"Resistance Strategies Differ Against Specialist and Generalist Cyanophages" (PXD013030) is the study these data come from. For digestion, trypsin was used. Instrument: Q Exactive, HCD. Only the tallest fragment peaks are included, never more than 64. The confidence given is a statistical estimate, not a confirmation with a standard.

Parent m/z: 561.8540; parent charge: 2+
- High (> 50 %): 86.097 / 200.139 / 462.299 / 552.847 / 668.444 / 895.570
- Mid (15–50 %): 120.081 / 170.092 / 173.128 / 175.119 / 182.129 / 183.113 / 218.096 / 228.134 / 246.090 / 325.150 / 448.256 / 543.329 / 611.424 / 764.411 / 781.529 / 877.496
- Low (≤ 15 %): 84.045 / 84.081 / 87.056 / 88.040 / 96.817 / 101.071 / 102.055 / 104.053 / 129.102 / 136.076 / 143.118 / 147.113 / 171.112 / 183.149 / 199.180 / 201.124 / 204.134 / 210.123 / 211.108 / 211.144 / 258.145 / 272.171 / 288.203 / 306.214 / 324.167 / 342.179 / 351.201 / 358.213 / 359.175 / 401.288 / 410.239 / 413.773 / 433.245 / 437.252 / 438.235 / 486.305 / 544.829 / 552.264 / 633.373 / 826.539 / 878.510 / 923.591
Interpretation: QVNLGPLLLR
Confidence: 0.99
Elemental formula: C51H91N15O13
Bond coverage: 7 of 9
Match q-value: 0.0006
Observed mass: 1121.693 Da
Termini: one end was not made by the enzyme
Peaks accounted for:
86.10	imm L/I
668.44	y6
552.85	precursor-H2O²⁺
895.57	y8
200.14	a2
325.15	b3-NH3
611.42	y5
175.12	y1
228.13	b2
781.53	y7
210.12	b2-H2O
101.07	a1
211.14	internal PL
84.05	imm Q-NH3
183.15	internal PL-CO
211.11	b2-NH3
342.18	b3
288.20	y2
324.17	b3-H2O
438.24	b4-NH3
143.12	internal LG-CO
401.29	y3
87.06	imm N
437.25	b4-H2O
306.21	y5²⁺
171.11	internal LG